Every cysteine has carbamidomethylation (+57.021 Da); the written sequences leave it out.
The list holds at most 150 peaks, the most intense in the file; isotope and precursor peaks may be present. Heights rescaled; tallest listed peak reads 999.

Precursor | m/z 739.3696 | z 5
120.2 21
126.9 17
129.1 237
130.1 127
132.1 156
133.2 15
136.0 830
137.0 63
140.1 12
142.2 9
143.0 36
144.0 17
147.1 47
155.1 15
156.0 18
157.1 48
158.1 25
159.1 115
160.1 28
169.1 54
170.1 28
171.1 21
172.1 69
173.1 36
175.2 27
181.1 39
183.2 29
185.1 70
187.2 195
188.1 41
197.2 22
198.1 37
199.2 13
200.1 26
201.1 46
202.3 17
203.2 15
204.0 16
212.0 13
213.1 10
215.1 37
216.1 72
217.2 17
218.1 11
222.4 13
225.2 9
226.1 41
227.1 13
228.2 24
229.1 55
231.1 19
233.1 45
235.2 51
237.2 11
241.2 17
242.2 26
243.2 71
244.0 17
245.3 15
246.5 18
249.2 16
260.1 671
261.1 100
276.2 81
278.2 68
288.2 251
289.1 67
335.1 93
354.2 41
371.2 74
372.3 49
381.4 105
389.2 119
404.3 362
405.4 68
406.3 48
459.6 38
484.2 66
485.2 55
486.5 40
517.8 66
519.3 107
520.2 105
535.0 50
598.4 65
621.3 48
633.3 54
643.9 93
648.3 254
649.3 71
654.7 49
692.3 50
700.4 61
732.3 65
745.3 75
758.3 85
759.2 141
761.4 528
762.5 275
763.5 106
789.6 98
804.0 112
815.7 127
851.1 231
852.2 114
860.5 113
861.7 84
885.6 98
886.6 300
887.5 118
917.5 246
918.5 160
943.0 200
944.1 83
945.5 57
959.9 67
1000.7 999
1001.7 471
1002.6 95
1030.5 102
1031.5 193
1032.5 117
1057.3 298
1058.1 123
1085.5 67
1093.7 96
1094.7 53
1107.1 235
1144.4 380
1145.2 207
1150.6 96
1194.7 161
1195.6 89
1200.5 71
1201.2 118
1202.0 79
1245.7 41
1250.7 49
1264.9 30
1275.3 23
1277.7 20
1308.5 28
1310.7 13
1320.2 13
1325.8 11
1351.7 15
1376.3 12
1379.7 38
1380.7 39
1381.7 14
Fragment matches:
- y1-H2O, 129.1
- Imm-Y, 136.0
- y1, 147.1
- Imm-W, 159.1
- a2, 260.1
- b2, 288.2
- y6²⁺, 381.4
- y3, 404.3
- y3+i, 405.4
- y4, 519.3
- y5, 648.3
- y5+i, 649.3
- y6, 761.4
- y6+i, 762.5
- y7, 860.5
- y8, 917.5
- y8+i, 918.5
- y25³⁺, 943.0
- y17²⁺, 945.5
- y9, 1031.5
- y9+i, 1032.5
- b20²⁺, 1144.4
- y10, 1194.7
- y10+i, 1195.6
Proposed peptide: TWDDYSVERDTVQAHLAALDLVYNGVIEDTRK
Probability: 99%
Could also be: none
Modified residues: none
Molecular formula: C162H250N44O55
Calculated mass: 3691.8118 Da
Cleavages seen: 13 of 31
Protein: DNA protection during starvation protein (dps, A0R692)
Measured neutral mass: 3691.812 Da

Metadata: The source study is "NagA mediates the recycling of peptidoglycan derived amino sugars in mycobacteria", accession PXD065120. Biological source: Mycolicibacterium smegmatis. Sample conditions: material: whole cells; medium: Middlebrook 7H9; time: mid-exponential phase (OD600 0.8); genotype: nagA deletion mutant. Proteins were proteolysed with trypsin. Recorded on Orbitrap Fusion. Fragment masses are of low resolution, good to about 0.5 m/z.